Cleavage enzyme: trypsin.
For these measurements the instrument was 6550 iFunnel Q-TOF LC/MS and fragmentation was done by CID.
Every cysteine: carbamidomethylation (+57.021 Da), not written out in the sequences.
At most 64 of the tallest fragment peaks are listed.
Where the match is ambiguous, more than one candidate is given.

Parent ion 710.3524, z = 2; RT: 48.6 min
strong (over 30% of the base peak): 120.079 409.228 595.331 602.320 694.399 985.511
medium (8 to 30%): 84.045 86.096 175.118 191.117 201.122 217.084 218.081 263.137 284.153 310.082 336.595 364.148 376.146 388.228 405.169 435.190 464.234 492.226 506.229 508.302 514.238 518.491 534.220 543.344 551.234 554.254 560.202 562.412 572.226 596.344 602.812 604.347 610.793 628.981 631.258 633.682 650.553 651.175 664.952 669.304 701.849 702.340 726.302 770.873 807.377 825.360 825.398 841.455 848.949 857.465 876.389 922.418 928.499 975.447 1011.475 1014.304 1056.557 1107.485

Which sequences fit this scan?
#1 SEFAGSFVSVPHR 99%

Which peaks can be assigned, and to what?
{"y1": 175.118, "y3": 409.228, "y4": 508.302, "y5": 595.331, "y6": 694.399, "y7": 841.455, "y8": 928.499, "y9": 985.511, "y10": 1056.557, "y11^2+": 602.320, "b2": 217.084, "b3": 364.148, "b4": 435.190, "b7": 726.302, "b10": 1011.475, "b8-H2O": 807.377, "p-NH3^2+": 701.849, "imm. E-H2O": 84.045, "imm. F": 120.079}